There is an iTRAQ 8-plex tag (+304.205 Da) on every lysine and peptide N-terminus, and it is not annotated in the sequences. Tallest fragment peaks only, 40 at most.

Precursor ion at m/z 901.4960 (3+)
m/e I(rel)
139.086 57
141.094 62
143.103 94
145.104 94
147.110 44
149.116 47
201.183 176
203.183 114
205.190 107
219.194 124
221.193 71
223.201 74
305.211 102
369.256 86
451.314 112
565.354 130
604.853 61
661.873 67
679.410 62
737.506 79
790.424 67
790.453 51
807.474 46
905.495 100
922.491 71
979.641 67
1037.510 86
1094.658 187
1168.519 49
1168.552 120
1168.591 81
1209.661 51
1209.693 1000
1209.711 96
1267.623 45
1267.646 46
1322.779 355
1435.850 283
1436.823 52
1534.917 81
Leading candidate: KLEDDILVMDDQNNK (confident)
Molecular formula: C95[13C]21H196N29[15N]3O38S
Theoretical neutral mass: 2701.4725 Da
Precursor error: -2.3 ppm
Intensity explained: 63%
Cleavages seen: 13 of 14
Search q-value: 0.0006
From protein: Myosin heavy chain 11 (MYH11, A0ABI7XLU1)
Measured neutral mass: 2701.466 Da
Stretches of unproven order: L2-E3
Labelled peaks:
y1	451.314
y2	565.354
y3	679.410
y4	807.474
y5	922.491
y6	1037.510
y7	1168.552
y8	1267.623
b1	737.506
b1++	369.256
b3	979.641
b4	1094.658
b5	1209.693
b6	1322.779
b7	1435.850
b8	1534.917
y4-NH3	790.424
whole tag	305.211

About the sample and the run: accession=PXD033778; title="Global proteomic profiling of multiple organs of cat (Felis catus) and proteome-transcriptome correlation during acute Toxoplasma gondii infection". Sample species: Felis catus. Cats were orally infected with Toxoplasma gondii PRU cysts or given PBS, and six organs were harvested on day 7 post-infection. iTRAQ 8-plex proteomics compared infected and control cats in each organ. Experimental condition: time: 7 days post-infection. Peptides were generated by digestion with trypsin. MS used: TripleTOF 5600.